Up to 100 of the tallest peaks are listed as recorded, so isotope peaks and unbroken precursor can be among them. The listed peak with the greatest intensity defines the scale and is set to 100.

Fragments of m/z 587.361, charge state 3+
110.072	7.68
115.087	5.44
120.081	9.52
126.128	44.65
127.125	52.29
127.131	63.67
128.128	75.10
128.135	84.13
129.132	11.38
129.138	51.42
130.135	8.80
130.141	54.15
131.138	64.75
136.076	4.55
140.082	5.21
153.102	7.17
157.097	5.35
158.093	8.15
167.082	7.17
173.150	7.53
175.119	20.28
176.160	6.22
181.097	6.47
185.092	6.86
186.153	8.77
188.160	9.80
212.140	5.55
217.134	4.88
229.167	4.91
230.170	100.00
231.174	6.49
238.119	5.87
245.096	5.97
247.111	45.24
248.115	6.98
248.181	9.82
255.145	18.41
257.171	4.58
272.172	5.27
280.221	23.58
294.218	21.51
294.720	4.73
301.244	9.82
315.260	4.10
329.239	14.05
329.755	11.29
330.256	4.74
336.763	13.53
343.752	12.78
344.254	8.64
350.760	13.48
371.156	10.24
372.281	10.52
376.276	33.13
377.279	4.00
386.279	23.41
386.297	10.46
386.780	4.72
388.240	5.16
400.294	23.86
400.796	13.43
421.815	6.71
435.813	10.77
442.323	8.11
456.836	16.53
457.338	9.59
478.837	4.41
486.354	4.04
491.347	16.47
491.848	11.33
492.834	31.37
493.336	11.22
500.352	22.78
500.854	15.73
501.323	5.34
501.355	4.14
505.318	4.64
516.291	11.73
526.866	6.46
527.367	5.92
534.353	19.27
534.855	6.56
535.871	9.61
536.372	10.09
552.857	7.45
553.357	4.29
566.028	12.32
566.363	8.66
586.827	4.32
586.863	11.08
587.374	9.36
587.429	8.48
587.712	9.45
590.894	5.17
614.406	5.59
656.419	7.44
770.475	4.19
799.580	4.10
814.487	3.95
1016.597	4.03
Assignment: [TMT6plex]-K[TMT6plex]LAVNM[Oxidation]IPFPR
P(correct): 99%
Molecular formula: C76[13C]8H140N18[15N]2O18S | Explained intensity: 55% | Measured neutral mass: 1759.061 Da | Residues whose order the peaks leave open: M6-I7, P8-F9
Peak annotations:
| m/z | ion |
|---|---|
| 175.119 | y1 |
| 272.172 | y2 |
| 516.291 | y4 |
| 294.218 | b1²⁺ |
| 350.760 | b2²⁺ |
| 386.279 | b3²⁺ |
| 435.813 | b4²⁺ |
| 492.834 | b5²⁺ |
| 158.093 | y1-NH3 |
| 255.145 | y2-NH3 |
| 566.028 | parent-CH4SO³⁺ |
| 120.081 | imm F |
| 230.170 | intact tag |
| 126.128 | reporter ion |
| 127.125 | reporter ion |
| 127.131 | reporter ion |
| 128.128 | reporter ion |
| 128.135 | reporter ion |
| 129.132 | reporter ion |
| 129.138 | reporter ion |
| 130.135 | reporter ion |
| 130.141 | reporter ion |
| 131.138 | reporter ion |
| 231.174 | intact tag iso1 |
| 294.720 | b1²⁺ iso1 |
| 386.780 | b3²⁺ iso1 |
| 493.336 | b5²⁺ iso1 |
| 566.363 | parent-CH4SO³⁺ iso1 |

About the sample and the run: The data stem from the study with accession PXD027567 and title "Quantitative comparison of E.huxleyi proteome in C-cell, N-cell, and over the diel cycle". Source species: Emiliania huxleyi. Digestion of the proteins employed trypsin. These are HCD spectra acquired on Q Exactive HF.